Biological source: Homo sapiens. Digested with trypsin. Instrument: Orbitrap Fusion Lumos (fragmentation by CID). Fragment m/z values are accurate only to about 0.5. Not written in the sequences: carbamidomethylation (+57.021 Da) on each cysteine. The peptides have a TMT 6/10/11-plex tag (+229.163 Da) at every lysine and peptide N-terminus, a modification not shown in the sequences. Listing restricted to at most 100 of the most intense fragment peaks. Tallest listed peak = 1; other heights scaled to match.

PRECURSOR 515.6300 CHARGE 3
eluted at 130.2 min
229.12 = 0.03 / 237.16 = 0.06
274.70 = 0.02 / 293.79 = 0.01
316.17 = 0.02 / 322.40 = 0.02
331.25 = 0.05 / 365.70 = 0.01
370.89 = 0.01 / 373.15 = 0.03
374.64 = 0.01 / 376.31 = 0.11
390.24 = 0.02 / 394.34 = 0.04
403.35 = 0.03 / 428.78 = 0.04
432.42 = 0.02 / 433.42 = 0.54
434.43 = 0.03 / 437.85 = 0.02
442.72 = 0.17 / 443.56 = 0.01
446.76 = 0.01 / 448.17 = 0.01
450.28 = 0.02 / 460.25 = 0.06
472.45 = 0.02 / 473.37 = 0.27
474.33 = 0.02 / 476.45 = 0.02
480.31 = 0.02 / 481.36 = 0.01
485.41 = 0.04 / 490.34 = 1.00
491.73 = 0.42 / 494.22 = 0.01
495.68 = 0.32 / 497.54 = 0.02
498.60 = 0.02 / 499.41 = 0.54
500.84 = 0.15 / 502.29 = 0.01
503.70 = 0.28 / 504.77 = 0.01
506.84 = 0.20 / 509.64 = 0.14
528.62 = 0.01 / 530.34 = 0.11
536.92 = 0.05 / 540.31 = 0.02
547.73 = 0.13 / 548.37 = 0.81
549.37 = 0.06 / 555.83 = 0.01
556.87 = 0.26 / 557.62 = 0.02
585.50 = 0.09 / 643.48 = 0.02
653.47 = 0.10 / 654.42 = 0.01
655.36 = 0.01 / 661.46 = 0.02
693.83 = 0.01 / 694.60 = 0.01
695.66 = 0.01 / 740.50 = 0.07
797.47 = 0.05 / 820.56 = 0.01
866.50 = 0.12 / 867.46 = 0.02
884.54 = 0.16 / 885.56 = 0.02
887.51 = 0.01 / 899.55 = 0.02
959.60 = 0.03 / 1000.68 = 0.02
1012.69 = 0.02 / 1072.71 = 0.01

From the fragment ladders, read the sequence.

Since the precursor at m/z 515.6300 has charge 3+, its neutral mass is 1543.868 Da.

y series, read from the C-terminus, starting from water plus a proton (19.018):
y1 376.31: +357.29 = K(+229.16)
y2 433.42: +57.11 = G
y3 548.37: +114.95 = D
Between the last y ion and the whole peptide (MH+): 996.51 = a gap (residues unknown)

b ladder as read from the N-terminus, with a proton (1.007) as the base:
b2 540.31: +539.30 = a gap, perhaps F + Y, or M(+15.99) + Y, after taking off the terminal +229.16
b3 653.47: +113.16 = L/I
b4 740.50: +87.03 = S
b5 797.47: +56.97 = G
b6 884.54: +87.07 = S

Between the cleavages of b 884.54 and y 548.37, by the precursor mass: 112.97 = L/I

Combined: <gap 539.30>LSGSLDGK. These steps give only the mass of each gap. Mass does not tell L from I, so L stands for either.

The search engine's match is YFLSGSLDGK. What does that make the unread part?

- (+229.16)-YF: calculated 539.295, observed 539.30
Peptide mass: 1543.865 Da (calculated).

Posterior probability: 0.99
Identified fragments: [(490.34, "b7-18(2+)"), (548.37, "y3"), (433.42, "y2"), (499.41, "b7(2+)"), (503.70, "y8(2+)"), (556.87, "b8(2+)"), (442.72, "b6(2+)"), (884.54, "b6"), (509.64, "prec-18(3+)"), (547.73, "b8-18(2+)"), (866.50, "b6-18"), (376.31, "y1"), (530.34, "y3-18"), (653.47, "b3"), (585.50, "b9(2+)"), (740.50, "b4"), (549.37, "y3 isotope"), (331.25, "y4(2+)"), (797.47, "b5"), (394.34, "y6-18(2+)"), (403.35, "y6(2+)"), (434.43, "y2 isotope"), (885.56, "b6 isotope"), (540.31, "b2"), (437.85, "y7-18(2+)"), (274.70, "y3(2+)"), (867.46, "b6-18 isotope"), (654.42, "b3 isotope")]